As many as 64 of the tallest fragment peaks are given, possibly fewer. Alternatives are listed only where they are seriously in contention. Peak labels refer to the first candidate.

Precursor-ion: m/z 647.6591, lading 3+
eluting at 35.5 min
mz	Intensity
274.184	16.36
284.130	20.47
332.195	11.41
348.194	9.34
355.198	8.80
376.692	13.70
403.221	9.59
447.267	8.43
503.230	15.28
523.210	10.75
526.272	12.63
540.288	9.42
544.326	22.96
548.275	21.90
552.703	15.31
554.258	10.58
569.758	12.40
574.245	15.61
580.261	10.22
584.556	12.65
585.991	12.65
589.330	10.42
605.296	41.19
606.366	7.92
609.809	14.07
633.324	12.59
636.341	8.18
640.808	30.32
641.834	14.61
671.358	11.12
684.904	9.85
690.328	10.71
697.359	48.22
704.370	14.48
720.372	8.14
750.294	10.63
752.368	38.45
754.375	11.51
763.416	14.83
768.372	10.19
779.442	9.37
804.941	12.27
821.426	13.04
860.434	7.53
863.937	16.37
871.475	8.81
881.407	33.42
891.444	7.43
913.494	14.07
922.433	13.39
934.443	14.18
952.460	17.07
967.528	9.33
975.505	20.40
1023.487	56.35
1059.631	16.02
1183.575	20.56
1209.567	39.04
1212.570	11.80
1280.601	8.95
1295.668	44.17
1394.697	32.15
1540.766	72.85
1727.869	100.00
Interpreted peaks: 274.184 y2 +VR, 526.272 y4 +HD, 752.368 y6 +PE, 376.692 y6++, 881.407 y7 +E, 952.460 y8 +A, 1023.487 y9 +A, 1209.567 y10 +W, 605.296 y10++, 1280.601 y11 +A, 640.808 y11++, 697.359 y12++ +L, 1540.766 y13 +F, 863.937 y15++ +SV, 548.275 b5, 934.443 y8-H2O, 284.130 b3-H2O
Potential peptides:
- DVSVFLAWAAEPEHDVR, very strong
Calculated mass: 1939.9428 Da; Bond coverage: 11 of 16; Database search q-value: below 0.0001; Neutral mass: 1939.955 Da; Order taken from the database: D1-V2, S3-V4, P12-E13, H14-D15, V16-R17

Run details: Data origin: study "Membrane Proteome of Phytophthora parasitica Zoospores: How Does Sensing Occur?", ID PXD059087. This one is from Phytophthora nicotianae. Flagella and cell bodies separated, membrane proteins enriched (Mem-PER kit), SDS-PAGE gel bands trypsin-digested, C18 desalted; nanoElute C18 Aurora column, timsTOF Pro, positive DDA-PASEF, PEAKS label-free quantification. Recorded for this sample: material: zoospore flagella membrane fraction; time: zoospore stage; medium: V8 liquid medium, then 2% water agar for 7 days, zoospores released in water; extract: membrane-enriched (Mem-PER), SDS-PAGE gel band in-gel tryptic digest. The proteins were cleaved with trypsin. MS instrument: timsTOF Pro.